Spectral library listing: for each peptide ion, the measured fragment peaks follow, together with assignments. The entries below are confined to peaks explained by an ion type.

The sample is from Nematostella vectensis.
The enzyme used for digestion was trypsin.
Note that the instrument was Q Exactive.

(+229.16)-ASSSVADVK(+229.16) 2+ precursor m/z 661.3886
ion 475.342: 100 y2
ion 847.432: 99 b7
ion 230.169: 98 intact tag
ion 376.274: 43 y1
ion 301.206: 32 b1
ion 562.301: 24 b4
ion 652.382: 21 precursor-H2O++
ion 1021.569: 21 y8
ion 273.211: 19 a1
ion 946.500: 19 b8
ion 388.238: 18 b2
ion 732.406: 17 b6
ion 590.368: 15 y3
ion 475.271: 14 b3
ion 934.537: 11 y7
ion 847.504: 10 y6
ion 760.473: 8 y5
ion 360.243: 6 a2
ion 447.275: 5 a3
ion 534.307: 5 a4
ion 643.355: 4 b5-H2O
ion 544.290: 4 b4-H2O
ion 829.420: 3 b7-H2O
ion 918.508: 2 a8
ID confidence: 99%

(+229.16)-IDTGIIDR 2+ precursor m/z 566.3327
ion 175.118: 100 y1
ion 230.169: 52 intact tag
ion 674.381: 32 y6
ion 729.431: 29 b5
ion 616.347: 27 b4
ion 458.279: 24 b2
ion 957.543: 20 b7
ion 789.407: 15 y7
ion 158.092: 13 y1-NH3
ion 701.438: 13 a5
ion 343.253: 13 b1
ion 273.118: 11 y2-NH3
ion 112.087: 8 imm. R-NH3
ion 315.258: 7 a1
ion 386.202: 7 y3-NH3
ion 842.513: 5 b6
ion 557.324: 3 precursor-H2O++
ion 157.108: 3 y1-H2O
ID confidence: 99%

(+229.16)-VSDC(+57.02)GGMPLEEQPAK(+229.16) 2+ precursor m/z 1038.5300
ion 544.365: 100 y3
ion 230.170: 90 intact tag
ion 936.409: 62 b7
ion 531.296: 51 b3
ion 376.275: 48 y1
ion 1140.644: 44 y8
ion 805.369: 34 b6
ion 329.238: 30 b1
ion 908.415: 27 a7
ion 1532.689: 26 b12
ion 301.243: 24 a1
ion 1404.631: 18 b11
ion 672.423: 16 y4
ion 1275.589: 15 b10
ion 801.465: 15 y5
ion 1146.547: 14 b9
ion 1545.754: 12 y12
ion 930.508: 12 y6
ion 416.270: 11 b2
ion 1747.816: 10 y14
ion 691.326: 8 b4
ion 340.186: 8 internal-PLE
ion 654.412: 8 y4-H2O
ion 748.350: 8 b5
ion 597.286: 8 internal-PLEEQ
ion 1385.725: 6 y11
ion 469.227: 6 internal-PLEE
ion 1328.699: 6 y10
ion 447.313: 6 y2
ion 663.329: 4 a4
ion 1376.640: 4 a11
ion 211.143: 4 internal-PL
ion 1504.690: 4 a12
ion 1118.552: 4 a9
ion 1033.464: 4 b8
ion 777.377: 3 a6
ion 912.496: 3 y6-H2O
ID confidence: 99%

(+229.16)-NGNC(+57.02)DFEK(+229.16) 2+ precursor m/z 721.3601
ion 230.169: 100 intact tag
ion 790.332: 45 b5
ion 652.384: 40 y3
ion 376.274: 36 y1
ion 344.212: 22 b1
ion 1066.441: 14 b7
ion 1098.505: 13 y7
ion 505.316: 12 y2
ion 515.275: 10 b3
ion 401.233: 9 b2
ion 767.410: 9 y4
ion 937.399: 8 b6
ion 316.217: 8 a1
ion 927.440: 7 y5
ion 647.310: 7 a4
ion 712.351: 6 precursor-H2O++
ion 773.304: 6 b5-NH3
ion 675.305: 5 b4
ion 1038.450: 5 a7
ion 909.403: 4 a6
ion 487.278: 4 a3
ion 1041.483: 4 y6
ion 373.238: 2 a2
ion 1049.417: 2 b7-NH3
ion 120.081: 2 imm. F
ion 1024.460: 2 y6-NH3
ID confidence: 99%

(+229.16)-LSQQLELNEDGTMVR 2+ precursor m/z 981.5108
ion 230.169: 100 intact tag
ion 563.295: 92 y5
ion 175.118: 65 y1
ion 343.253: 35 b1
ion 315.258: 31 a1
ion 686.400: 25 b4
ion 928.526: 23 b6
ion 799.484: 16 b5
ion 558.343: 16 b3
ion 430.284: 15 b2
ion 1034.488: 10 y9
ion 1041.610: 9 b7
ion 678.321: 9 y6
ion 1399.720: 9 b10
ion 530.346: 9 a3
ion 1163.530: 8 y10
ion 257.160: 7 y2-NH3
ion 1276.621: 7 y11
ion 658.404: 7 a4
ion 1619.772: 6 y14
ion 274.187: 6 y2
ion 921.406: 5 y8
ion 112.087: 5 imm. R-NH3
ion 104.053: 5 imm. M
ion 157.108: 4 y1-H2O
ion 405.227: 4 y3
ID confidence: 99%